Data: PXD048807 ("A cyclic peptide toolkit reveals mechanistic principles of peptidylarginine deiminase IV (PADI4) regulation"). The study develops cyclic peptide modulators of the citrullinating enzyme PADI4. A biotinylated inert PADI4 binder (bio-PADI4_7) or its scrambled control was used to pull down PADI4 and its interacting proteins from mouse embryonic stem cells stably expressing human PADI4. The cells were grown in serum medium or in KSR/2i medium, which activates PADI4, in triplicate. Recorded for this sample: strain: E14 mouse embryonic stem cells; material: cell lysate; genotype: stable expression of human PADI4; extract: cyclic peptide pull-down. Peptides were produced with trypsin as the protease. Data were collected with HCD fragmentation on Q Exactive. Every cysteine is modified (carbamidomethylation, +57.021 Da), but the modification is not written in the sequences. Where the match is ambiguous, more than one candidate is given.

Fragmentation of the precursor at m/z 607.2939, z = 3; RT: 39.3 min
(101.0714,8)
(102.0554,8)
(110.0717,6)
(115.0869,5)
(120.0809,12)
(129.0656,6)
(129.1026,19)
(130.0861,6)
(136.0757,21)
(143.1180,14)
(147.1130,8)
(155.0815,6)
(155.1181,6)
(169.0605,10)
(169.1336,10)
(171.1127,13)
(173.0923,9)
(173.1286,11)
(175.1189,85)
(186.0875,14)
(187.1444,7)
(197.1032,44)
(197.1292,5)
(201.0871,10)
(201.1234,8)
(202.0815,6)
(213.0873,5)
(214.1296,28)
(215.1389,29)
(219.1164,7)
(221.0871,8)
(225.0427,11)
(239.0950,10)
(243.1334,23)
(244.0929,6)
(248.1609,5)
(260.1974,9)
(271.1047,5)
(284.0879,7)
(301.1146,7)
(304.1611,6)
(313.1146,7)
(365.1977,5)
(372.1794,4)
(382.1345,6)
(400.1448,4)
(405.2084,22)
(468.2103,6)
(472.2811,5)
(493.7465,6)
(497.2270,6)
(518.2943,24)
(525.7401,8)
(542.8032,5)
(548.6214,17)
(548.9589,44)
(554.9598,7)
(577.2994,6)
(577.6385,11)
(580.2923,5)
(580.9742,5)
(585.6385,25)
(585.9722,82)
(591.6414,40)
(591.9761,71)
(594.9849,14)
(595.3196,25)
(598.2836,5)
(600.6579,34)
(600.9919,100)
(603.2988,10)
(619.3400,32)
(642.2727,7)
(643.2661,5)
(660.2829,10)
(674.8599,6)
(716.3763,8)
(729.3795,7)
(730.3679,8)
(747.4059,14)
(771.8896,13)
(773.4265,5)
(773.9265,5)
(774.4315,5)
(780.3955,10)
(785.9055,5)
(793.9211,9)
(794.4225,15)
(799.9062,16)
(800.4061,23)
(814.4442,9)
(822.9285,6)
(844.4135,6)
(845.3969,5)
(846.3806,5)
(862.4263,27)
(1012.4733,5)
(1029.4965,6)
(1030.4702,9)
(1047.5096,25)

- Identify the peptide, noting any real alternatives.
  #1 LEESNSIGQDQTLTER (near certain, 99%)

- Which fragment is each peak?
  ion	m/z
Imm-Q	101.0714
Imm-E	102.0554
y1	175.1189
a2	215.1389
b2	243.1334
int GQD	301.1146
y2	304.1611
y6-H2O(2+)	365.1977
b3	372.1794
y3	405.2084
y4	518.2943
y5	619.3400
b6-H2O	642.2727
b6	660.2829
y6-H2O	729.3795
y6-NH3	730.3679
y6	747.4059
y7-H2O	844.4135
y7-NH3	845.3969
y7	862.4263
y9-H2O	1029.4965
y9-NH3	1030.4702
y9	1047.5096

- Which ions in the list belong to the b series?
  b2, b3 and b6.

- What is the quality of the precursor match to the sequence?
  By calculation the m/z is 607.2938, which means an error of +0.2 ppm.

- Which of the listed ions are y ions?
  y1, y2, y3, y4, y5, y6, y7 and y9.

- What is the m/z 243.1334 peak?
  That's b2 at m/z 243.1334, in other words the first 2 residues (LE), charge 1+.